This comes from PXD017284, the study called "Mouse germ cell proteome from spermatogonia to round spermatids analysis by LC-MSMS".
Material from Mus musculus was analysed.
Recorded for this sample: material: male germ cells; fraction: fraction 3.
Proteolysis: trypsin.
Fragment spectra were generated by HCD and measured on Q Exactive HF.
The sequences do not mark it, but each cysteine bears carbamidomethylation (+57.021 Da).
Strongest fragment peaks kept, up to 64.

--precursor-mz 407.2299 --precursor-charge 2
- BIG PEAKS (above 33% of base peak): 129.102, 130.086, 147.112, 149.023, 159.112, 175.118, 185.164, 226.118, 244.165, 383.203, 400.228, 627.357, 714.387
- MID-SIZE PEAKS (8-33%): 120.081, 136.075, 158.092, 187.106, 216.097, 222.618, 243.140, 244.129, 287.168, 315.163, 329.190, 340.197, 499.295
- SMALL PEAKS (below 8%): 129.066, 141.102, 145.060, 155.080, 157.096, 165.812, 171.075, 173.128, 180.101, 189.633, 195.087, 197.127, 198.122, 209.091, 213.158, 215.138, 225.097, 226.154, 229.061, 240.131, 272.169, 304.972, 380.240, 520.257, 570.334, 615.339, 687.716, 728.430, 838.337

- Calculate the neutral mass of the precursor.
  That works out to 812.445 Da: (m/z − 1.00728) × 2.

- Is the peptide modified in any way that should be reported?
  No, none to report.

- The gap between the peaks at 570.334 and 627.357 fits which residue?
  Here the gap is 57.023, a match for glycine (G) with its residue mass of 57.021.

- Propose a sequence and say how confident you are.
  - VSGAVPGAR, 99%

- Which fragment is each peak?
  - 400.228: y4
- 714.387: y8
- 627.357: y7
- 175.118: y1
- 383.203: y4-NH3
- 226.118: b3-H2O
- 159.112: a2
- 216.097: SGA internal
- 499.295: y5
- 287.168: a4
- 244.129: b3
- 315.163: b4
- 187.106: b2
- 158.092: y1-NH3
- 570.334: y6
- 129.066: GA internal
- 155.080: PG internal
- 197.127: VP internal
- 145.060: SG internal

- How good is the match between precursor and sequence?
  The error is -6.4 ppm relative to the theoretical m/z of 407.2325.